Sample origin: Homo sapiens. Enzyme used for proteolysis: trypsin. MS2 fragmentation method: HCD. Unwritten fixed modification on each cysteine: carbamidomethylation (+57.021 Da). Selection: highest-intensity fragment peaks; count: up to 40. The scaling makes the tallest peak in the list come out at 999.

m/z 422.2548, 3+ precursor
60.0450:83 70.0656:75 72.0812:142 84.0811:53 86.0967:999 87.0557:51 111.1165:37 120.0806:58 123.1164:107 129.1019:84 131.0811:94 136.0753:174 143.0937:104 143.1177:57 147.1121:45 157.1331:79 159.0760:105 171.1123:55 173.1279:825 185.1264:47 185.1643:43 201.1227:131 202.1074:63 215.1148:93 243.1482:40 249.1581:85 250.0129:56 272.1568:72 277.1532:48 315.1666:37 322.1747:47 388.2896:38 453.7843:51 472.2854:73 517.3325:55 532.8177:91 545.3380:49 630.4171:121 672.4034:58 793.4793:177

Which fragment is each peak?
[(60.0450, "a1"), (84.0811, "imm(K-NH3)"), (86.0967, "imm(L/I)"), (129.1019, "y1-H2O"), (131.0811, "int(SA-CO)"), (136.0753, "imm(Y)"), (147.1121, "y1"), (157.1331, "int(AI-CO)"), (159.0760, "int(SA)"), (173.1279, "a2"), (185.1264, "int(AI)"), (201.1227, "b2"), (249.1581, "int(IY-CO)"), (277.1532, "int(IY)"), (388.2896, "y3"), (453.7843, "y7²⁺"), (517.3325, "y4"), (532.8177, "y9²⁺"), (630.4171, "y5"), (793.4793, "y6")]

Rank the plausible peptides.
SLSAIYLEKLK [99%]

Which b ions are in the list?
b2.

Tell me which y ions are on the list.
y1, y3, y4, y5, y6, y7 and y9.

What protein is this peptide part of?
Plectin (PLEC, Q15149), residues 1216 to 1226.